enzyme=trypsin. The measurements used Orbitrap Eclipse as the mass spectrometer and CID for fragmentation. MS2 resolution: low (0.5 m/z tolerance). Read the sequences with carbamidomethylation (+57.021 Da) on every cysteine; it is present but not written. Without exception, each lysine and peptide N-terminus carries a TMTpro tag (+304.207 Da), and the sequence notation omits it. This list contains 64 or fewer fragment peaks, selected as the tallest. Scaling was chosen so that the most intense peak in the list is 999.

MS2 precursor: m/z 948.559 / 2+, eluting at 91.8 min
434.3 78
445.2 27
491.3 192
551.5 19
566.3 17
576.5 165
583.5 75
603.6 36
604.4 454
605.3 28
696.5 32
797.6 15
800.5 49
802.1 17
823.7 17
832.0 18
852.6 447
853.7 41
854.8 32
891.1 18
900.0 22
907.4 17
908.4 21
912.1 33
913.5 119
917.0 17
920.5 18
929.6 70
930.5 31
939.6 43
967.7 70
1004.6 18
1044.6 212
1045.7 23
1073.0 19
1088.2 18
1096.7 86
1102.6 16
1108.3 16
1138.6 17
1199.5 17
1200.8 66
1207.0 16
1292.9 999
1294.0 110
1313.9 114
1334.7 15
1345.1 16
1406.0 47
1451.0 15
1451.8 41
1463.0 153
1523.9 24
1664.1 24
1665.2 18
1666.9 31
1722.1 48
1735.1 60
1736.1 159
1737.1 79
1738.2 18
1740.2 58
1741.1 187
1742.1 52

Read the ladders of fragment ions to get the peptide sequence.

Converting the precursor at m/z 948.559 (2+) to neutral mass gives 1895.103 Da.

y series, C-terminal end first, starting from the mass of water plus a proton (19.018):
y? 583.5: +564.5 = a gap, left open
y? 696.5: +113.0 = L/I
y? 852.6: +156.1 = a gap that fits R, or G + V (order open)
y? 967.7: +115.1 = D
y? 1096.7: +129.0 = E
y? 1292.9: +196.2 = a gap that fits P + V (order open)
y? 1406.0: +113.1 = L/I
y? 1463.0: +57.0 = G
Taking the last y ion from MH+ leaves 433.1 = E with the terminal +304.21

b fragments, read from the N-terminus, starting with one proton (1.007):
b1 434.3: +433.3 = E with the terminal +304.21
b2 491.3: +57.0 = G
b3 604.4: +113.1 = L/I
b5 800.5: +196.1 = a gap that fits P + V (order open)
b6 929.6: +129.1 = E
b7 1044.6: +115.0 = D
b? 1200.8: +156.2 = a gap that fits R, or G + V (order open)
b? 1313.9: +113.1 = L/I
b? 1523.9: +210.0 = a gap that fits L/I + P (order open)
b? 1722.1: +198.2 = a gap that fits P + T, or V + V (order open)
Mass difference, last b ion to MH+ minus H2O: 156.0 = R

These steps get as far as EGL[196.1 Da]ED[156.2 Da]L[210.0 Da][198.2 Da]R, leaving the gaps open. L is written for L/I.

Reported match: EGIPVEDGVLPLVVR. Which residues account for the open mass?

PV weighs 196.121, for the gap of 196.1.
GV weighs 156.090, for the gap of 156.2.
PL weighs 210.137, for the gap of 210.0.
VV weighs 198.137, for the gap of 198.2.
The peptide's calculated mass is 1895.105 Da.

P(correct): 99%
Assignments: 434.3: b1 | 491.3: b2 | 576.5: a3 | 583.5: y5 | 604.4: b3 | 605.3: b3 iso1 | 696.5: y6 | 800.5: b5 | 852.6: y8 | 853.7: y8 iso1 | 929.6: b6 | 930.5: b6 iso1 | 939.6: precursor-18^2 | 967.7: y9 | 1044.6: b7 | 1045.7: b7 iso1 | 1096.7: y10 | 1200.8: b9 | 1292.9: y12 | 1294.0: y12 iso1 | 1313.9: b10 | 1406.0: y13 | 1463.0: y14 | 1523.9: b12 | 1722.1: b14